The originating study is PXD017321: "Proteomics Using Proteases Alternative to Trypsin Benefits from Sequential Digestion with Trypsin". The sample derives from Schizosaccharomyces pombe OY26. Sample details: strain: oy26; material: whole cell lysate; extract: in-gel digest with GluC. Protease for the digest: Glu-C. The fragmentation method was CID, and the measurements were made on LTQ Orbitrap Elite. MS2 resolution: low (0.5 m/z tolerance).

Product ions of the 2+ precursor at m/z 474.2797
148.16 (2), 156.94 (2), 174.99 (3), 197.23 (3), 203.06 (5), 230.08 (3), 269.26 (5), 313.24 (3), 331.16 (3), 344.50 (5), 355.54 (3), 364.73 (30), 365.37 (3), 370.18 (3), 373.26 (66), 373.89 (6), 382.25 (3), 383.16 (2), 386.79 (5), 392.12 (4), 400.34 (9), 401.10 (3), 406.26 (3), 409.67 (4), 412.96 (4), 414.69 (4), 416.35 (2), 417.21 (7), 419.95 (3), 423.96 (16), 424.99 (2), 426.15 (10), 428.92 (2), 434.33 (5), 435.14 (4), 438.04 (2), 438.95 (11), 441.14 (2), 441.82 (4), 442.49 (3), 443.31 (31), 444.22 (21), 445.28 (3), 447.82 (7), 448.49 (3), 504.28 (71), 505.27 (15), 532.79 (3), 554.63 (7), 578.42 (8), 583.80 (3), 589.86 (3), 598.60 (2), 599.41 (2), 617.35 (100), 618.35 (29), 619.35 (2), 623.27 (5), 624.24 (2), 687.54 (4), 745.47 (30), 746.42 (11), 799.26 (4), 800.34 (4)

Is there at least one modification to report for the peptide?
Modifications to report: none.

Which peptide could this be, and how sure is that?
TTKISRLE
Est. probability: 99%
Other contenders: none

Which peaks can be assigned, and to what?
- y5, 617.35
- y4, 504.28
- y6++, 373.26
- y6, 745.47
- y5 M+1, 618.35
- y7++, 423.96
- y4 M+1, 505.27
- y6 M+1, 746.42
- b4-H2O, 426.15
- y3, 417.21
- b2, 203.06
- b6, 687.54
- b3, 331.16
- a2, 174.99
- b3-H2O, 313.24
- y1, 148.16

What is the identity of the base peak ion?
Identity of m/z 617.35: y5 - the last 5 residues (ISRLE), charge 1+.

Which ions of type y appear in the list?
y1, y3, y4, y5, y6 and y7.